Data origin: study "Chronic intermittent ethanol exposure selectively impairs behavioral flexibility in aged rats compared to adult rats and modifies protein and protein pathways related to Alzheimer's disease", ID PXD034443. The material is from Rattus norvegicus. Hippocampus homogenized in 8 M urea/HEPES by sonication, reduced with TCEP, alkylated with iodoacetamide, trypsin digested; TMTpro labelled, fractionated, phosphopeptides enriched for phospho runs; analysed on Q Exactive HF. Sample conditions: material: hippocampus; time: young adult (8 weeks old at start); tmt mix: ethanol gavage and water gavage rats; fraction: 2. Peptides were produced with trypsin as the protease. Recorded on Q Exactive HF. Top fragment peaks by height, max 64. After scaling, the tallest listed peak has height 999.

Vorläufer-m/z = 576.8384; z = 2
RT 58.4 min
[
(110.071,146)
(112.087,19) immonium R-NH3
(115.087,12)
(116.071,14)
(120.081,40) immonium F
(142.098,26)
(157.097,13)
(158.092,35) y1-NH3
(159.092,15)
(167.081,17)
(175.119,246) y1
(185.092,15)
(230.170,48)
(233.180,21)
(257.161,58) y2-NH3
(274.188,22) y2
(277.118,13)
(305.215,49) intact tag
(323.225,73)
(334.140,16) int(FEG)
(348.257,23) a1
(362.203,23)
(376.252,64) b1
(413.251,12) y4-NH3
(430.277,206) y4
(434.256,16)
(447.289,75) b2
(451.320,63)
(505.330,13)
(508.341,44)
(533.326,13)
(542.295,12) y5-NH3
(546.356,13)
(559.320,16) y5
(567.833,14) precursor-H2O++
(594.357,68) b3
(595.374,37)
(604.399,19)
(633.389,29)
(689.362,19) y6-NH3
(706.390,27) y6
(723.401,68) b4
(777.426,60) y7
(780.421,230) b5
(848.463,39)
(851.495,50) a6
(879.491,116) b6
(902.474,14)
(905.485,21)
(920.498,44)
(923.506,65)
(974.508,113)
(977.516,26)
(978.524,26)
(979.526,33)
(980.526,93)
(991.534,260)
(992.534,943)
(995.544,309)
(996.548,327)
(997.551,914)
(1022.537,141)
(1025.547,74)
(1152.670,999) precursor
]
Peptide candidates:
1. (tmtpro)-AAFEGVVR (0.99)
Modifications: a TMTpro tag on the N-terminus
Theoretical neutral mass: 1151.6623 Da
Precursor error: -0.1 ppm
Intensity explained: 38%
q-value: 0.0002
Protein match: Metabotropic glutamate receptor 2 (Grm2, P31421)
Residues: 248-255
Species: Rattus norvegicus
Neutral mass: 1151.662 Da
Residues the ladder does not order: none